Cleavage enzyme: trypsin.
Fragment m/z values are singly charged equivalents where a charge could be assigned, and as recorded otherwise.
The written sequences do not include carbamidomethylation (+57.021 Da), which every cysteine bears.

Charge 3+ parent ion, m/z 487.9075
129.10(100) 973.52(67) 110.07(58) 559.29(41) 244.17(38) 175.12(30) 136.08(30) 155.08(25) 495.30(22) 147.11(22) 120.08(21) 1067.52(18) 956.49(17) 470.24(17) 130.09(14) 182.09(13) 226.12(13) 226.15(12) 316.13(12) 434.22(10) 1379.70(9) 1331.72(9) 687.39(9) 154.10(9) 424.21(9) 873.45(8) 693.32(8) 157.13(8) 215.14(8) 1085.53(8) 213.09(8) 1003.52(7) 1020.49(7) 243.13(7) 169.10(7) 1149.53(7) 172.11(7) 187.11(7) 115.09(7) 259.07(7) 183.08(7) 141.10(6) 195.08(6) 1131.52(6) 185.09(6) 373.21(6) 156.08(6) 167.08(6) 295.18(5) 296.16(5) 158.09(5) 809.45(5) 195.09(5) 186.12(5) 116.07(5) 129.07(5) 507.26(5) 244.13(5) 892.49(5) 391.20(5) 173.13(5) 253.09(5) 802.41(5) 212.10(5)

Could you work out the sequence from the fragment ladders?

With a charge of 3+, the precursor at m/z 487.9075 amounts to 1460.701 Da as a neutral molecule.

Reading the y ions from the C-terminus, with water plus a proton (19.018) as the start:
y1 147.11: +128.09 = K
y2 244.17: +97.06 = P
y3 391.20: +147.03 = M(+15.99)
y5 559.29: +168.09 = maybe A + P; order not shown
y6 687.39: +128.10 = K
y7 802.41: +115.02 = D
y8 873.45: +71.04 = A
y9 1020.49: +147.04 = M(+15.99)
y10 1149.53: +129.04 = E
Taking the last y ion from MH+ leaves 312.18 = residues left unassigned

The steps fix (312.18 Da)EM(ox)ADK(168.09 Da)M(ox)PK, where a mass stands for residues that they leave open.

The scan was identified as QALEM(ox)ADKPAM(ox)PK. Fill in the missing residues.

312.18 = QAL (calculated 312.180)
168.09 = PA (calculated 168.090)
The peptide's calculated mass is 1460.700 Da.

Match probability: 0.99
Ion assignments:
- y1, 147.11
- y2, 244.17
- y3, 391.20
- y5, 559.29
- y6, 687.39
- y7, 802.41
- y8, 873.45
- y9, 1020.49
- y10, 1149.53
- y1-H2O, 129.10
- y1-NH3, 130.09
- y2-H2O, 226.15
- y5-CH4SO, 495.30
- y8-CH4SO, 809.45
- y9-CH4SO, 956.49
- y10-CH4SO, 1085.53
- y10-H2O, 1131.52
- b2-H2O, 182.09
- b2-NH3, 183.08
- b3-H2O, 295.18
- a2, 172.11
- int PAM(ox), 316.13